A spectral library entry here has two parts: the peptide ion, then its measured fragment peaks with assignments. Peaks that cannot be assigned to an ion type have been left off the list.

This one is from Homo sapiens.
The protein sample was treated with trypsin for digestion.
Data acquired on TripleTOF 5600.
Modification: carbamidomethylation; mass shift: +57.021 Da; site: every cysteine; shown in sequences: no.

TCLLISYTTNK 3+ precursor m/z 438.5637
- 86.097 (87) <immonium L/I>;
- 136.077 (100) <immonium Y>;
- 357.170 (30) <y_6(2+)>;
- 362.205 (35) <y_3>;
- 375.174 (96) <b_3>;
- 463.244 (77) <y_4>;
- 488.258 (75) <b_4>;
- 626.315 (47) <y_5>;
- 695.343 (27) <y_6-H2O>;
- 713.343 (47) <y_6>
Chance of being right: 0.98

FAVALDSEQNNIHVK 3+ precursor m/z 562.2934
- 86.098 (21) <immonium L/I>;
- 110.071 (11) <immonium H>;
- 120.081 (83) <immonium F>;
- 143.117 (13) <internal AV-CO>;
- 157.134 (12) <internal AL-CO>;
- 171.111 (27) <internal AV>;
- 185.128 (10) <internal AL>;
- 191.119 (72) <a_2>;
- 219.113 (100) <b_2>;
- 229.118 (10) <internal LD>;
- 300.155 (12) <internal ALD>;
- 318.184 (27) <b_3>;
- 389.217 (12) <b_4>;
- 534.783 (18) <y_9(2+)>;
- 592.300 (22) <y_10(2+)>;
- 610.356 (17) <y_5>;
- 648.821 (36) <y_11(2+)>;
- 684.345 (35) <y_12(2+)>;
- 724.411 (22) <y_6>;
- 725.379 (14) <y_13-NH3(2+)>;
- 733.890 (78) <y_13(2+)>;
- 769.405 (20) <y_14(2+)>;
- 852.463 (28) <y_7>;
- 964.483 (11) <y_8-NH3>;
- 1050.535 (20) <y_9-H2O>;
- 1068.541 (29) <y_9>;
- 1165.578 (17) <y_10-H2O>;
- 1183.567 (75) <y_10>
Chance of being right: 0.99

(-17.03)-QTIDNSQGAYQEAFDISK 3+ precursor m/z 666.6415
- 84.046 (19) <a_1>;
- 86.097 (54) <immonium L/I>;
- 120.079 (22) <immonium F>;
- 136.077 (62) <immonium Y>;
- 195.074 (15) <b_2-H2O>;
- 213.083 (21) <b_2>;
- 234.145 (39) <y_2>;
- 273.121 (16) <internal SQG>;
- 308.167 (21) <b_3-H2O>;
- 326.176 (17) <b_3>;
- 334.140 (33) <internal AFD>;
- 347.226 (25) <y_3>;
- 462.251 (17) <y_4>;
- 537.236 (16) <b_5-H2O>;
- 609.334 (48) <y_5>;
- 642.267 (28) <b_6>;
- 663.331 (17) <y_6-NH3>;
- 680.366 (97) <y_6>;
- 809.416 (100) <y_7>;
- 810.322 (22) <b_8-NH3>;
- 827.346 (16) <b_8>;
- 920.425 (49) <y_8-NH3>;
- 937.477 (23) <y_8>
Chance of being right: 0.99

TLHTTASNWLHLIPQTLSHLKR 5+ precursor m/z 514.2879
- 86.095 (49) <immonium L/I>;
- 159.089 (31) <immonium W>;
- 215.136 (22) <b_2>;
- 303.214 (27) <y_2>;
- 320.703 (24) <y_5(2+)>;
- 352.196 (53) <b_3>;
- 416.296 (31) <y_3>;
- 427.765 (27) <y_7(2+)>;
- 453.244 (17) <b_4>;
- 482.789 (32) <y_8-H2O(2+)>;
- 531.311 (22) <y_9-H2O(2+)>;
- 540.315 (88) <y_9(2+)>;
- 551.271 (19) <internal NWLH>;
- 553.355 (19) <y_4>;
- 596.866 (32) <y_10(2+)>;
- 607.323 (36) <b_6-H2O>;
- 631.819 (22) <b_11(2+)>;
- 640.390 (100) <y_5>;
- 679.345 (22) <b_12-H2O(2+)>;
- 753.479 (68) <y_6>;
- 826.422 (25) <b_8>;
- 854.537 (46) <y_7>;
- 965.563 (41) <y_8-NH3>;
- 1079.611 (19) <y_9>
Chance of being right: 0.99

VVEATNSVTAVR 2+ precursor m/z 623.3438
- 171.150 (76) <a_2>;
- 199.145 (67) <b_2>;
- 328.191 (28) <b_3>;
- 446.272 (38) <y_4>;
- 632.378 (24) <y_6>;
- 746.416 (45) <y_7>;
- 847.470 (99) <y_8>;
- 918.498 (100) <y_9>;
- 1029.553 (52) <y_10-H2O>;
- 1047.546 (71) <y_10>
Chance of being right: 0.99